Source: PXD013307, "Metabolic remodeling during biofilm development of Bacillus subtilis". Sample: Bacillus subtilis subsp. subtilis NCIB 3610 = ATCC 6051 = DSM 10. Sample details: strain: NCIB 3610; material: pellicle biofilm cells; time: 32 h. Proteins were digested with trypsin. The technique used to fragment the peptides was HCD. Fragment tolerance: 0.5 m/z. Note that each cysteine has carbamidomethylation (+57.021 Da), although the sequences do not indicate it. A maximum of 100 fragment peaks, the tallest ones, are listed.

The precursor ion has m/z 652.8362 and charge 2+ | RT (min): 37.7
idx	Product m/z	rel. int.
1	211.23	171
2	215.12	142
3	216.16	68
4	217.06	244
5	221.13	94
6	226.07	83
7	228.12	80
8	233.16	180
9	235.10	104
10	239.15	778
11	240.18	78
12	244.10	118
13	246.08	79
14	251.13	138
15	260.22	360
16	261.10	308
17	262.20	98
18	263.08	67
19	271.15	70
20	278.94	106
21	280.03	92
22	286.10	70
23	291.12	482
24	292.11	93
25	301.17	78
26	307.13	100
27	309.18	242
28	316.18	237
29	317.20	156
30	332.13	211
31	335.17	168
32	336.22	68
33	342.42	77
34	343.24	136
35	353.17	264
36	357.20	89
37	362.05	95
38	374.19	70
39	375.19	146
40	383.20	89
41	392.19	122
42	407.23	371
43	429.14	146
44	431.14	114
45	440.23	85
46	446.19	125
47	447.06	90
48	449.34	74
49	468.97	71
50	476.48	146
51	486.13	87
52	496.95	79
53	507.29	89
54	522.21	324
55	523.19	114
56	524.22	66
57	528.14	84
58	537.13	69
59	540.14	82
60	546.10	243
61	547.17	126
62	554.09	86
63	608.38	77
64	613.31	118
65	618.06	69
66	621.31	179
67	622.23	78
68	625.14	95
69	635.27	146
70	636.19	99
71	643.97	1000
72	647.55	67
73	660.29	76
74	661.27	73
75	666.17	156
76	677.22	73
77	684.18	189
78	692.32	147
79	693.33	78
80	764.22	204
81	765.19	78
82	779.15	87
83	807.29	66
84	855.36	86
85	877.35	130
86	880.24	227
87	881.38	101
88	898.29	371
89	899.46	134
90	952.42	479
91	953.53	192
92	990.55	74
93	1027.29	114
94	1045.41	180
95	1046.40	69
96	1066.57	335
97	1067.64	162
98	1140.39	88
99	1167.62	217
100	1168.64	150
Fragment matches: 221.13 is b2-H2O | 239.15 is b2 | 260.22 is y2 | 335.17 is b3-H2O | 353.17 is b3 | 407.23 is y3 | 522.21 is y4 | 523.19 is y4 isotope | 613.31 is b5 | 621.31 is y5 | 622.23 is y5 isotope | 643.97 is precursor-H2O^2+ | 666.17 is b6-H2O | 684.18 is b6 | 692.32 is y6 | 693.33 is y6 isotope | 855.36 is y7 | 898.29 is b8 | 899.46 is b8 isotope | 952.42 is y8 | 953.53 is y8 isotope | 1045.41 is b9 | 1046.40 is b9 isotope | 1066.57 is y9 | 1067.64 is y9 isotope | 1167.62 is y10 | 1168.64 is y10 isotope
First choice: HTNPYAVDFLK
Est. probability: 99%
PTMs: none
Chemical formula: C61H89N15O17
Mass error: +1.3 ppm
Source protein: 1,4-alpha-glucan branching enzyme GlgB (glgB, P39118)
Location: 324-334
Organism: Bacillus subtilis
Observed mass: 1303.658 Da
Order not shown by the fragments: L10-K11